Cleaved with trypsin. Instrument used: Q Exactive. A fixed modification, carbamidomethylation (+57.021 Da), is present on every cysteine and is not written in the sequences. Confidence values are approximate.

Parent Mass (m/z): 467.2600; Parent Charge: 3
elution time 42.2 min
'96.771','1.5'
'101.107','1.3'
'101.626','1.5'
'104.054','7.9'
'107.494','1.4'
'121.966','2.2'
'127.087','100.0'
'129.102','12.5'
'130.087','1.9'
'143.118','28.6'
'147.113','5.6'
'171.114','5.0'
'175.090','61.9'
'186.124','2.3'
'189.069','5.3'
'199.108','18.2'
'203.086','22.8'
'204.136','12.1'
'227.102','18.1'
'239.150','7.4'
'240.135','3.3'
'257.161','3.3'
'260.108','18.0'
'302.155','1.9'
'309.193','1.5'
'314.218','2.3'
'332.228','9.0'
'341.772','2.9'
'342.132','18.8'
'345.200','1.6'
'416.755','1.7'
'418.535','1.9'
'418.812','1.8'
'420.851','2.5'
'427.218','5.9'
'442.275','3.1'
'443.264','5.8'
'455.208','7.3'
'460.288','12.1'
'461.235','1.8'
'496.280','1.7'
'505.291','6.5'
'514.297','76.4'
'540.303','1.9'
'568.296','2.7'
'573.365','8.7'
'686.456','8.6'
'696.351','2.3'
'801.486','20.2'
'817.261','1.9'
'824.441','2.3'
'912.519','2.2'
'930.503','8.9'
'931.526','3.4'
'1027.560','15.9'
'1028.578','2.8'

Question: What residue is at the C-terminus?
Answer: Lysine, symbol K.

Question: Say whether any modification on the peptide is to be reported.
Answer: None to report.

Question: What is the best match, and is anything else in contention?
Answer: AMGLPEDLIQKGK
Reliability: 99%

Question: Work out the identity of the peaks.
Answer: 101.107 immonium K | 104.054 immonium M | 129.102 y1-H2O | 130.087 y1-NH3 | 143.118 internal-GL-CO | 147.113 y1 | 171.114 internal-GL | 175.090 a2 | 186.124 y2-H2O | 189.069 internal-MG | 199.108 internal-PE-CO | 203.086 b2 | 204.136 y2 | 227.102 internal-PE | 257.161 internal-QK | 260.108 b3 | 302.155 internal-MGL | 314.218 y3-H2O | 332.228 y3 | 342.132 internal-PED | 442.275 y4-H2O | 443.264 y4-NH3 | 460.288 y4 | 505.291 y9-H2O²⁺ | 514.297 y9²⁺ | 568.296 internal-PEDLI | 573.365 y5 | 686.456 y6 | 801.486 y7 | 912.519 y8-H2O | 1027.560 y9

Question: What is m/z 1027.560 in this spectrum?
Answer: m/z 1027.560 is due to y9, that is, the last 9 residues (PEDLIQKGK), charge 1+.

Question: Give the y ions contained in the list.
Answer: y1, y2, y3, y4, y5, y6, y7 and y9.

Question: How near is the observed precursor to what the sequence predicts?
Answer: The calculated m/z comes out at 467.2586, for an error of +2.9 ppm.